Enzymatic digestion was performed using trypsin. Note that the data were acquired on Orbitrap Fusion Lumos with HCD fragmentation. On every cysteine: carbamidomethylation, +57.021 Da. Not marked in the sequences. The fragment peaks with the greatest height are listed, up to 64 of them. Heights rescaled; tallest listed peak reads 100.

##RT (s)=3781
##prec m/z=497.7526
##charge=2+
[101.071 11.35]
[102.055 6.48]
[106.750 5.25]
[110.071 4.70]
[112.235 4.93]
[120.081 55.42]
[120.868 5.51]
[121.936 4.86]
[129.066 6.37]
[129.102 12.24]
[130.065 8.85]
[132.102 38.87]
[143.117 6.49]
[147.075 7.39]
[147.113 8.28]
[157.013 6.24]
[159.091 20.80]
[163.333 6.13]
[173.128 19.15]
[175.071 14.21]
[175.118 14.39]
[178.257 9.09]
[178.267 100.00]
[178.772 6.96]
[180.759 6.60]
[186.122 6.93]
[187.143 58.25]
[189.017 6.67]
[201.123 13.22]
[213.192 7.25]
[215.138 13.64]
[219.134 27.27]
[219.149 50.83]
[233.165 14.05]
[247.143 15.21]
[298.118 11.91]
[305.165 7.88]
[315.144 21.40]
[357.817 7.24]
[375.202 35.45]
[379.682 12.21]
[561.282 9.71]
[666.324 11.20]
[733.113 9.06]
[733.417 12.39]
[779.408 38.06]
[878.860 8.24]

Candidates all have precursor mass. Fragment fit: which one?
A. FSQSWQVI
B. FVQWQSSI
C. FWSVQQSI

The answer is B.

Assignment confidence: 98%
Labelled peaks: imm(F) = 120.08, a2 = 219.15, y1 = 132.10, b3 = 375.20, y2 = 219.13, imm(W) = 159.09, b2 = 247.14, y2-H2O = 201.12, imm(Q) = 101.07, b4 = 561.28